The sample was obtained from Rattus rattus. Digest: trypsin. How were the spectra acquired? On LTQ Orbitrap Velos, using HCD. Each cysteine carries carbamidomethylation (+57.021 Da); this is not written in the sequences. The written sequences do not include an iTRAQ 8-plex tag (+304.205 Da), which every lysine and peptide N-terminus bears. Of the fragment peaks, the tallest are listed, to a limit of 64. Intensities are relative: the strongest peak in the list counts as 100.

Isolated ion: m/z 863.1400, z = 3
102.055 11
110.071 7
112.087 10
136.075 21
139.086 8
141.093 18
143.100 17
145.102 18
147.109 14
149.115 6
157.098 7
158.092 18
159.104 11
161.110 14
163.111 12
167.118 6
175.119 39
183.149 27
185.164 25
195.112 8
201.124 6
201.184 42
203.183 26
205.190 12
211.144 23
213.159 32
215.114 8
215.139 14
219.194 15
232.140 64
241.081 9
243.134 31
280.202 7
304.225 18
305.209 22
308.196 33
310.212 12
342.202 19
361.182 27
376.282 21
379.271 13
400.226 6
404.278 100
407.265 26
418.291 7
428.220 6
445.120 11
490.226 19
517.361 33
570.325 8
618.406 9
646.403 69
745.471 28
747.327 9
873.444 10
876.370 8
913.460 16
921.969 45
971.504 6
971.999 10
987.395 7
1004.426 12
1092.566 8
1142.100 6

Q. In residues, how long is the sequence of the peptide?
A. Number of residues: 19.

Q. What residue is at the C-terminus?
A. The residue is arginine (R).

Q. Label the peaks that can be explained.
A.
* 175.12 = y1 +R
* 232.14 = y2 +G
* 361.18 = y3 +E
* 490.23 = y4 +E
* 747.33 = y6 +QE
* 876.37 = y7 +E
* 1004.43 = y8 +Q
* 873.44 = y14++
* 921.97 = y15++ +P
* 971.50 = y16++ +V
* 1092.57 = y18++ +LE
* 404.28 = b1 +V
* 517.36 = b2 +L
* 646.40 = b3 +E
* 745.47 = b4 +V
* 158.09 = y1-NH3
* 215.11 = y2-NH3
* 987.40 = y8-NH3
* 913.46 = y15-NH3++
* 376.28 = a1
* 618.41 = a3
* 167.12 = int PP-CO
* 183.15 = int PI-CO
* 185.16 = int IV-CO
* 195.11 = int PP
* 211.14 = int PI
* 213.16 = int IV
* 215.14 = int LE-CO
* 243.13 = int LE
* 308.20 = int PPI
* 310.21 = int PIV
* 342.20 = int LEV
* 407.27 = int VPPI
* 570.33 = int PPIVY
* 102.06 = imm E
* 112.09 = imm R-NH3
* 136.08 = imm Y
* 305.21 = cleaved tag
* 972.00 = y16++ M+1

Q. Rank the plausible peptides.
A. VLEVPPIVYLRQEQEEEGR
Confidence: 99%

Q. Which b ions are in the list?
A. b1, b2, b3 and b4.

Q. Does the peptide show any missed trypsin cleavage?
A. After R11; 1 in total.

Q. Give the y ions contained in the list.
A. y1, y2, y3, y4, y6, y7, y8, y14, y15, y16 and y18.

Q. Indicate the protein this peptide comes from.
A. Cytosolic acyl coenzyme A thioester hydrolase (Acot7, Q64559, Rattus norvegicus), residues 174 to 192.